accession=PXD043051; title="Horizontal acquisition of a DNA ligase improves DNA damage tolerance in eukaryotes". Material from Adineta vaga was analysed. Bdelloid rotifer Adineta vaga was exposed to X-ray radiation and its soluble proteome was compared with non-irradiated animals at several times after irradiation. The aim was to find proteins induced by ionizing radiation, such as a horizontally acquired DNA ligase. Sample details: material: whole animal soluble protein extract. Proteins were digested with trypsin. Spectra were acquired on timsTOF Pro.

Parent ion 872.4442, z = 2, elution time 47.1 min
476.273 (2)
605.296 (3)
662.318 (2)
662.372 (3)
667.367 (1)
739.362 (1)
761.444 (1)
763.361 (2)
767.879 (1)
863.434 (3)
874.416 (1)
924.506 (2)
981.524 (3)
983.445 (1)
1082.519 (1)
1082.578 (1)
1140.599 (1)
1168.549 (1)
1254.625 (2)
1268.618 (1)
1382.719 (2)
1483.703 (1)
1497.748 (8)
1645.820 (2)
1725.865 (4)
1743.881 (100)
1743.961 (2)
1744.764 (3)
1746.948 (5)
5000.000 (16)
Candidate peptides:
1. VFDKDGTGYVSVSELK (confident)
Modifications: none | Formula: C78H122N18O27 | Theoretical neutral mass: 1742.8727 Da | Mass error: +0.7 ppm | Matched intensity: 78% | Observed mass: 1742.874 Da | Residues the ladder does not order: V1-F2, S11-V12, S13-K16
Peak assignments:
476.273 y4
605.296 b5
662.318 b6
662.372 y6
761.444 y7
763.361 b7
863.434 parent-H2O²⁺
924.506 y8
981.524 y9
983.445 b9
1082.519 b10
1082.578 y10
1254.625 y12
1268.618 b12
1382.719 y13
1497.748 y14
1743.881 parent